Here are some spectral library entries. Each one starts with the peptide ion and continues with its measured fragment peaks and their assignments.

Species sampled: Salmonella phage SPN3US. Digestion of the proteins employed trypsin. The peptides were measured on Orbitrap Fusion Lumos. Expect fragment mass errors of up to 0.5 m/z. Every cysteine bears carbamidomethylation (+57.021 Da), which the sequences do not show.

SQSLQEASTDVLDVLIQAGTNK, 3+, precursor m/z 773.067
120.12 41
129.18 39 y(1)-H2O
130.17 20
136.14 54
147.14 27 y(1)
157.19 20
173.28 23
175.18 40
183.16 24
185.22 100
199.14 46
201.14 22
213.21 79
216.15 23 b(2)
225.21 22
226.18 32
227.15 28
228.20 20
230.19 20
242.18 22
243.19 24 y(2)-H2O
244.20 21
326.19 31
328.30 20
329.31 19
343.22 20
362.22 23 y(3)
374.16 23
398.25 22 b(4)-H2O
411.16 22
419.30 23 y(4)
473.29 23 y(5)-NH3
490.26 41 y(5)
501.39 21
544.19 20 b(5)
545.33 40
565.26 26
574.62 23
600.32 22 y(6)-H2O
601.25 21
618.33 34 y(6)
623.40 32
631.38 21
673.34 19 b(6)
699.37 31
727.42 19
731.42 53 y(7)
741.40 19
755.37 19
764.27 71
816.35 20
819.63 21
844.55 57 y(8)
884.14 25
913.48 25
914.51 28 b(17) 2+ or b(9)-H2O
932.55 22 b(9)
938.48 43
943.62 19 y(9)
1001.39 29
1021.44 19
1047.40 25 b(10)
1058.60 30 y(10)
1089.62 21
Confidence: 99%

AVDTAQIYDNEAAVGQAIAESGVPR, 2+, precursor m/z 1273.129
129.12 7
136.15 9 imm(Y)
171.21 8 b(2)
175.20 12 y(1)
200.22 7
242.24 8
255.11 9 y(2)-NH3
272.15 72 y(2)
286.32 10 b(3)
301.26 11
341.14 11
359.35 11
367.26 8
387.31 24 b(4)
390.29 7
399.27 8
414.33 9
416.25 10
428.31 19 y(4)
440.29 31 b(5)-H2O
458.19 23 b(5)
473.08 8
475.41 12
477.23 11
478.24 7
487.25 12
497.27 10 y(5)-H2O
511.44 10
515.24 47 y(5)
529.36 7
551.35 7
568.20 13
569.17 9
579.25 9
586.32 37 b(6)
587.30 7 b(6) M+1
600.46 15
611.33 8
628.45 10
643.38 9
644.29 22 y(6)
649.42 10
650.32 11
664.49 8
671.29 8
681.28 10
699.45 27 b(7)
700.36 9 b(7) M+1
715.41 49 y(7)
716.24 10 y(7) M+1
746.42 8
762.41 12
763.41 11
828.47 26 y(8)
862.60 8 b(8)
879.41 7
899.54 33 y(9)
1027.76 13
1084.59 100 y(11)
1085.68 17 y(11) M+1
1183.69 42 y(12)
1184.62 8 y(12) M+1
1254.69 19 y(13)
1325.71 18 y(14)
Confidence: 99%

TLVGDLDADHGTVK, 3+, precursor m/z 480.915
101.20 3
110.15 4 imm(H)
120.12 6
129.15 12 y(1)-H2O
130.17 8
136.10 3
143.16 6
147.16 12 y(1)
157.15 9
159.15 7
169.12 9
173.16 5
175.18 7
185.13 18
186.19 4
187.21 100 a(2)
188.21 4
197.13 4 b(2)-H2O
199.18 7
201.27 9
213.20 4
215.22 29 b(2)
217.18 4
229.20 6 y(2)-NH3
235.13 5
246.17 4 y(2)
272.15 18
286.26 4 a(3)
324.22 4
338.23 5
357.25 5
359.16 3
364.21 4 y(7) 2+
385.30 4
401.24 3
404.31 7 y(4)
408.47 4
415.25 3
421.79 6 y(8) 2+
463.30 5
464.32 4
471.96 7
478.21 11 y(9) 2+
523.43 3 y(5)-H2O
535.80 7 y(10) 2+
541.37 11 y(5)
555.34 4
564.37 28 y(11) 2+
613.81 16 y(12) 2+
619.32 4
656.37 9 y(6)
672.36 4
674.40 4
675.38 9
714.37 3 b(7)
717.44 4
727.36 12 y(7)
748.37 8
764.36 6
776.36 4
842.42 21 y(8)
843.38 3 y(8) M+1
955.52 4 y(9)
1127.47 7
Confidence: 99%

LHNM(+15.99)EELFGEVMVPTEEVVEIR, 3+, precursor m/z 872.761
120.12 46 imm(F)
129.16 19
136.12 31
169.14 13
171.15 37
175.19 26 y(1)
185.25 15
187.09 22
199.13 29
201.21 16
216.17 17
239.16 26
261.16 14
282.18 13
284.17 14
288.21 23 y(2)
316.17 15
334.15 14
352.26 16
380.29 21
395.23 14
502.38 13
516.35 18 y(4)
528.27 14
530.34 14
536.29 27
537.07 19
542.34 23
544.35 23 b(9) 2+
577.47 18
585.69 13
592.41 13
595.01 14
603.58 23
608.83 29 b(10) 2+
609.67 17
615.34 18 y(5)
626.24 15
643.32 26
686.43 35
687.34 24
712.31 16
743.35 13
744.48 14 y(6)
770.38 14 b(6)
787.48 34
788.43 14
855.36 15
883.44 22 b(7)
884.39 21
900.50 20
901.47 19
908.43 16
971.58 18
974.46 17 y(8)
975.46 13 y(8) M+1
1031.41 15
1071.53 87 y(9)
1072.52 100
1073.57 32
1134.65 15
1171.57 15
1216.50 15 b(10)
1217.56 15
Confidence: 99%